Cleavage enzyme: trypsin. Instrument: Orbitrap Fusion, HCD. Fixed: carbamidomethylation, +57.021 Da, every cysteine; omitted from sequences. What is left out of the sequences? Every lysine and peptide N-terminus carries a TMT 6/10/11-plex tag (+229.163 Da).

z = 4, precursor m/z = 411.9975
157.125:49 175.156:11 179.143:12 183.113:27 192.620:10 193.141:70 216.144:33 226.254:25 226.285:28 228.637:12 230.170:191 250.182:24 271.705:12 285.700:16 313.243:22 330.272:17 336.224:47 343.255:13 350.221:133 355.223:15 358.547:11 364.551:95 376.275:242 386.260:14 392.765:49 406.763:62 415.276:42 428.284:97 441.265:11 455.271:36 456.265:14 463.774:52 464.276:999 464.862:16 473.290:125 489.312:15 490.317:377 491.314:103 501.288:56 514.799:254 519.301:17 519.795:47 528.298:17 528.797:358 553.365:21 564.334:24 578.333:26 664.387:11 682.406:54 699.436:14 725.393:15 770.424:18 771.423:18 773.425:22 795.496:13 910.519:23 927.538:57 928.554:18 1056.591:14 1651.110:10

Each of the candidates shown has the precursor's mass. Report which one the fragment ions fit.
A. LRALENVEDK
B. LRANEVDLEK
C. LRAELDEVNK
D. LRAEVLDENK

The answer is C, LRAELDEVNK.

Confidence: secure, 99%
Explained peaks: 464.28 is b6²⁺, 490.32 is y2, 528.80 is b7²⁺, 376.28 is y1, 230.17 is intact tag, 350.22 is b4²⁺, 473.29 is y2-NH3, 406.76 is b5²⁺, 927.54 is b6, 682.41 is b4-NH3, 519.80 is b7-H2O²⁺, 455.27 is b6-H2O²⁺, 578.33 is b8²⁺, 250.18 is b2²⁺, 910.52 is b6-NH3, 553.37 is b3-NH3, 285.70 is b3²⁺, 699.44 is b4, 1056.59 is b7, 343.26 is b1, 795.50 is b5-NH3